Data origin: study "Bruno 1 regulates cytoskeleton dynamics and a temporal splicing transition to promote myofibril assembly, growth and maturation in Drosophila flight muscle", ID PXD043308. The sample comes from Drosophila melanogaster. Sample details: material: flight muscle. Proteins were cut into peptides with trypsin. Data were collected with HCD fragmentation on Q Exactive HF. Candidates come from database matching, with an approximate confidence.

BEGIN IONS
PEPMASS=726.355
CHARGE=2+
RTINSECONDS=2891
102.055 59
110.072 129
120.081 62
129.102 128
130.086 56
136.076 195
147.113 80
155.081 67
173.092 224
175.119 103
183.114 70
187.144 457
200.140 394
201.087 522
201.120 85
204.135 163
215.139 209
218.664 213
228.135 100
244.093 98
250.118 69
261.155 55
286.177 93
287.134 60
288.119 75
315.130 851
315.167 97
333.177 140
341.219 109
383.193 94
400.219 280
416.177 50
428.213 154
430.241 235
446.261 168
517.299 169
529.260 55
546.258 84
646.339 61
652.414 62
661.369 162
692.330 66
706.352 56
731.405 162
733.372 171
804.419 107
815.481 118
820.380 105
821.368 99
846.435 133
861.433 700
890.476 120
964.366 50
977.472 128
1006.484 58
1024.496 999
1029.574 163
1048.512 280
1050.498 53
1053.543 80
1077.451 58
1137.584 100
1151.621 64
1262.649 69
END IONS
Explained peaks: 1024.496 [y10], 315.130 [b3], 861.433 [y9], 201.087 [b2], 200.140 [internal-NI-CO], 400.219 [a4], 173.092 [a2], 136.076 [imm Y], 733.372 [y7], 517.299 [y5], 446.261 [y4], 204.135 [y2], 428.213 [b4], 333.177 [y3], 129.102 [y1-H2O], 804.419 [y8], 1137.584 [y11], 228.135 [internal-NI], 244.093 [internal-EN], 315.167 [y3-H2O], 147.113 [y1], 288.119 [internal-ASE], 646.339 [y6], 287.134 [a3], 102.055 [imm E], 1006.484 [y10-H2O], 130.086 [y1-NH3]
Putative peptide: AENIYGASEALEGK
Match probability: 99%
Other contenders: -
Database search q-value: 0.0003; Protein match: Bent, isoform F (bt, D1YSG0); Taxon: Drosophila melanogaster; Observed mass: 1450.695 Da; Order not shown by the fragments: A1-E2